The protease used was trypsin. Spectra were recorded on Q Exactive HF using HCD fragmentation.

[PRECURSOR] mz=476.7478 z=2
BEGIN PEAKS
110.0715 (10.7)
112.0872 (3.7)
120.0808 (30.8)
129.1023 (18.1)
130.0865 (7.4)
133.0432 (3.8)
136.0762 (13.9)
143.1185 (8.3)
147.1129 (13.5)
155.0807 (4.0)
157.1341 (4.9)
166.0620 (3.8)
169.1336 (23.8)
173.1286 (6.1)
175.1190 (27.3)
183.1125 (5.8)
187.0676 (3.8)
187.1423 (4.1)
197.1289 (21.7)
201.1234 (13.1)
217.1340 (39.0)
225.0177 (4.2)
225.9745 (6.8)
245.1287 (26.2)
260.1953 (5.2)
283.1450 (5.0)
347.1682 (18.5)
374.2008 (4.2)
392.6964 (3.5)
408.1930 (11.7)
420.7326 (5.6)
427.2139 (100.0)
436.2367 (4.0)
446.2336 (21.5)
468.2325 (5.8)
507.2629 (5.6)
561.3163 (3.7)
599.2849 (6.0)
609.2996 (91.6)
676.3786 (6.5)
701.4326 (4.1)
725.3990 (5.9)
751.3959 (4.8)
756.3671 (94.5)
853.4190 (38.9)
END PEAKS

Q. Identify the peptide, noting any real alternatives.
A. {"VPFYVGDR": 0.99}

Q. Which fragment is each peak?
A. y7^2+ 427.2139; y6 756.3671; y5 609.2996; int. PF-CO 217.1340; y7 853.4190; imm(F) 120.0808; y1 175.1190; int. PF 245.1287; a2 169.1336; b2 197.1289; y4 446.2336; y3 347.1682; imm(Y) 136.0762; int. PFY 408.1930; parent-NH3^2+ 468.2325; b4 507.2629; imm(R-NH3) 112.0872

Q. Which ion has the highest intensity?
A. For m/z 427.2139, the assignment is y7^2+: the last 7 residues (PFYVGDR), charge 2+.